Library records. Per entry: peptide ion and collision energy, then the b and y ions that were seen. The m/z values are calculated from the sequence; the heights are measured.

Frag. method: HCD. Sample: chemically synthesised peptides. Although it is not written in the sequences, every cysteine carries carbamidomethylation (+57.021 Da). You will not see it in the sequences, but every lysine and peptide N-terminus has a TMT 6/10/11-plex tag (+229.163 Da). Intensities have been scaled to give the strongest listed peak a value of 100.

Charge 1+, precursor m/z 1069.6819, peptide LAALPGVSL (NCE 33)
* 219.134 [1.0] y2
* 343.254 [15.0] b1
* 414.291 [29.0] b2
* 472.277 [16.0] y5
* 485.328 [100.0] b3
* 585.361 [2.0] y6
* 598.413 [75.0] b4
* 752.487 [5.0] b6
* 851.555 [5.0] b7
* 938.587 [2.0] b8

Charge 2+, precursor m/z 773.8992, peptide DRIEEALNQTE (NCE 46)
* 148.060 [97.0] y1
* 249.108 [34.0] y2
* 345.197 [68.0] b1
* 436.737 [100.0] b5^2+
* 472.256 [46.0] b6^2+
* 501.298 [44.0] b2
* 528.798 [12.0] b7^2+
* 585.819 [17.0] b8^2+
* 614.382 [6.0] b3
* 743.425 [24.0] b4
* 872.468 [49.0] b5
* 943.505 [19.0] b6
* 1056.589 [6.0] b7
* 1170.632 [6.0] b8

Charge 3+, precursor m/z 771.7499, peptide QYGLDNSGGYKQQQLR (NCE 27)
* 175.119 [25.0] y1
* 358.229 [31.2] b1
* 521.292 [12.5] b2
* 697.391 [6.2] y10^2+
* 754.413 [100.0] y11^2+
* 806.425 [50.0] b5
* 811.926 [6.2] y12^2+
* 821.435 [12.5] b11^2+
* 885.465 [12.5] b12^2+
* 896.979 [12.5] y14^2+
* 949.494 [12.5] b13^2+
* 978.510 [50.0] y15^2+
* 1013.523 [12.5] b14^2+
* 1070.065 [25.0] b15^2+